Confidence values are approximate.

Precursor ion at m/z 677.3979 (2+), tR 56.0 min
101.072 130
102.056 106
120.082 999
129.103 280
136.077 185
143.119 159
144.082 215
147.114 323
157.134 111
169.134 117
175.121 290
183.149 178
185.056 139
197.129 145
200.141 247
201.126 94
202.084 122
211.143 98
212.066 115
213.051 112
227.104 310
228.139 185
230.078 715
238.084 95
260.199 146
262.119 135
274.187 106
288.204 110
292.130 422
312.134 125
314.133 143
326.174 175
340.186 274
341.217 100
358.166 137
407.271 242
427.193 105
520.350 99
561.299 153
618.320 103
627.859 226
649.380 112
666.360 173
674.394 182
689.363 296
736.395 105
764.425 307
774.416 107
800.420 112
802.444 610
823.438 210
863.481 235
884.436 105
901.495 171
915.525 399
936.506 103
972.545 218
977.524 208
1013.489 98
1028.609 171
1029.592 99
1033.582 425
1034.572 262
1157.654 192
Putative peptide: VPEILQLSDALR
Match confidence: 99%
Competing matches: -
PTMs: none
Formula: C60H104N16O19
Error: +11.0 ppm
Intensity explained: 28%
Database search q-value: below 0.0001
Protein match: Cysteine--tRNA ligase, cytoplasmic (CARS1, P49589)
Location: 607-618
Protein's organism: Homo sapiens
Measured neutral mass: 1352.781 Da
Order not shown by the fragments: S8-A10
Peak assignments:
Q immonium: 101.072
E immonium: 102.056
a2+: 169.134
y1+: 175.121
b2+: 197.129
y2+: 288.204
b3+: 326.174
int(PEI): 340.186
y5+: 561.299
y11++: 627.859
y6+: 674.394
y7+: 802.444
b8-NH3+: 863.481
y8+: 915.525
b9-H2O+: 977.524
y9+: 1028.609
y10+: 1157.654

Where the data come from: The origin of the sample is Homo sapiens. Sample details: material: kidney biopsy, formalin-fixed paraffin-embedded; clinical group: focal segmental glomerulosclerosis (children). Enzyme: trypsin. Precursors were fragmented using HCD; instrument: Q Exactive HF.